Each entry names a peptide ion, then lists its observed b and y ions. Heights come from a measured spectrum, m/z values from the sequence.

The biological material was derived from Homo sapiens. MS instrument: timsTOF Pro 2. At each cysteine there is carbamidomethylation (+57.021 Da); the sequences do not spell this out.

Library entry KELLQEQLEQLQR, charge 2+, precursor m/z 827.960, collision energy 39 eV
786.447 : 34.9 "y6"
869.473 : 75.2 "b7"
914.505 : 66.1 "y7"
1171.607 : 100.0 "y9"
1352.742 : 73.4 "b11"
1480.801 : 8.3 "b12"

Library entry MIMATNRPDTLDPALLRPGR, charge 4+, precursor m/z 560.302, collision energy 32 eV
299.693 : 40.8 "y5++"
329.193 : 42.4 "y3"
440.280 : 100.0 "y8++"
447.209 : 36.0 "b4"
485.294 : 21.1 "y4"
554.335 : 32.3 "y10++"
598.378 : 48.5 "y5"
604.859 : 18.7 "y11++"
710.899 : 50.9 "y13++"
764.368 : 34.7 "b14++"
782.500 : 12.5 "y7"
879.552 : 30.1 "y8"
896.495 : 24.8 "y16++"
932.013 : 64.0 "y17++"
994.579 : 25.1 "y9"
1030.481 : 42.1 "b9"

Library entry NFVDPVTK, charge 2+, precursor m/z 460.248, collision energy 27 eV
248.160 : 47.1 "y2"
262.119 : 57.1 "b2"
347.229 : 44.5 "y3"
361.187 : 31.9 "b3"
444.282 : 66.8 "y4"
559.309 : 100.0 "y5"
573.267 : 40.6 "b5"
658.377 : 77.4 "y6"
805.445 : 28.7 "y7"

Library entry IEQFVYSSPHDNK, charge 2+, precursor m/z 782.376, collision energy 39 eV
243.134 : 65.3 "b2"
261.156 : 52.3 "y2"
371.193 : 59.2 "b3"
376.183 : 66.8 "y3"
513.242 : 45.8 "y4"
518.261 : 100.0 "b4"
610.294 : 58.5 "y5"
617.329 : 39.4 "b5"
697.326 : 83.1 "y6"
780.393 : 27.4 "b6"
784.358 : 75.1 "y7"
947.422 : 78.0 "y8"
1046.490 : 19.9 "y9"
1193.559 : 40.4 "y10"
1303.595 : 34.3 "b11"
1321.617 : 40.4 "y11"

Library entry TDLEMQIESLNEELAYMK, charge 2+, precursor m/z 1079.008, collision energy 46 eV
278.153 : 13.8 "y2"
330.166 : 23.1 "b3"
441.217 : 38.0 "y3"
459.209 : 68.1 "b4"
512.254 : 61.4 "y4"
590.249 : 46.1 "b5"
625.338 : 38.6 "y5"
718.308 : 100.0 "b6"
754.380 : 13.5 "y6"
831.392 : 68.8 "b7"
883.423 : 35.2 "y7"
960.434 : 62.9 "b8"
997.466 : 63.8 "y8"
1047.466 : 34.5 "b9"
1110.550 : 40.4 "y9"
1160.550 : 14.4 "b10"
1197.582 : 21.0 "y10"
1274.593 : 17.7 "b11"
1326.625 : 70.9 "y11"
1403.636 : 19.2 "b12"
1439.709 : 25.8 "y12"
1532.678 : 19.4 "b13"
1567.767 : 29.0 "y13"
1645.763 : 11.4 "b14"
1698.808 : 17.5 "y14"

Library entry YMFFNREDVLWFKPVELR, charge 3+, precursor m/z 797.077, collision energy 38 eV
552.234 : 62.7 "b8++"
589.248 : 30.4 "b4"
613.367 : 100.0 "y5"
741.462 : 42.4 "y6"
888.530 : 16.7 "y7"
974.526 : 21.2 "y15++"
986.993 : 46.9 "b15++"
1074.609 : 25.4 "y8"
1103.462 : 27.5 "b8"
1315.614 : 23.6 "b10"

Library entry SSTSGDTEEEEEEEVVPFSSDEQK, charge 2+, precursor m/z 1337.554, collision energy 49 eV
519.241 : 60.2 "y4"
894.332 : 100.0 "b9"
937.426 : 94.1 "y8"
1023.375 : 74.6 "b10"
1036.495 : 98.3 "y9"
1135.563 : 98.3 "y10"

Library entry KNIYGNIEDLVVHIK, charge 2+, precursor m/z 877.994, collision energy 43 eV
356.229 : 33.2 "b3"
397.256 : 69.4 "y3"
496.324 : 63.8 "y4"
519.293 : 45.4 "b4"
690.357 : 100.0 "b6"
708.477 : 40.8 "y6"
803.441 : 46.9 "b7"
932.484 : 26.5 "b8"
952.546 : 66.3 "y8"
1179.673 : 61.7 "y10"
1236.695 : 42.8 "y11"
1259.663 : 53.6 "b11"
1358.731 : 30.6 "b12"
1399.758 : 16.8 "y12"
1626.885 : 53.6 "y14"